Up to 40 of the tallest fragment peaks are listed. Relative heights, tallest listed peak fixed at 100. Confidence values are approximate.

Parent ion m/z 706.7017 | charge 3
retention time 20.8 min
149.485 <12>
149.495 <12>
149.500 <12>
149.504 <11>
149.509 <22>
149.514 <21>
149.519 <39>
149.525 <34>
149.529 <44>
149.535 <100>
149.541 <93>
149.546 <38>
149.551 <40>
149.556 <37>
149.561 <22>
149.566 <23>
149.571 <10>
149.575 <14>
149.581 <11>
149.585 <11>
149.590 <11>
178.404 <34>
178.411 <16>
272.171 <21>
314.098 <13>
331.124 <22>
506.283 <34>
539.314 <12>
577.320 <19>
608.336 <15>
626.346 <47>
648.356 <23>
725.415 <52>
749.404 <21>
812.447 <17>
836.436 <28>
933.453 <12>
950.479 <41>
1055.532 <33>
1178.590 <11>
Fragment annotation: y2 +PR at 272.17 | y4 +PH at 506.28 | y5 +A at 577.32 | y6 +A at 648.36 | y7 +T at 749.40 | y8 +S at 836.44 | y9 +N at 950.48 | y11 +DL at 1178.59 | b2 +[TMTpro]-SF at 539.31 | b3 +S at 626.35 | b4 +V at 725.42 | b5 +S at 812.45 | b7 +QD at 1055.53 | y9-NH3 at 933.45 | b3-H2O at 608.34 | int(SQD) at 331.12
Best match: [TMTpro]-SFSVSQDLNSTAAPHPR - very high
Modified residues: a TMTpro tag on the N-terminus; Chemical formula: C85[13C]7H145N25[15N]2O30; Calculated mass: 2117.0826 Da; Error: +0.3 ppm; Matched intensity: 38%; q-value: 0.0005; Species: Homo sapiens; Termini: one end was not made by the enzyme; Order not shown by the fragments: S1-F2, P14-H15, P16-R17

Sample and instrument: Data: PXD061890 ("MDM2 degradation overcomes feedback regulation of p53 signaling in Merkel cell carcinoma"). The sample material stems from Homo sapiens. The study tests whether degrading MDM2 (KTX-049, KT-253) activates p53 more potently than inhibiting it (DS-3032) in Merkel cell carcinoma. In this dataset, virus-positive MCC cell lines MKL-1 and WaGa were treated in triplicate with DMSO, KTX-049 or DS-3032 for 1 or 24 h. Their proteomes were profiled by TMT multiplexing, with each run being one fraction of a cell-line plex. The proteins were cleaved with trypsin. These are HCD spectra acquired on Orbitrap Fusion Lumos.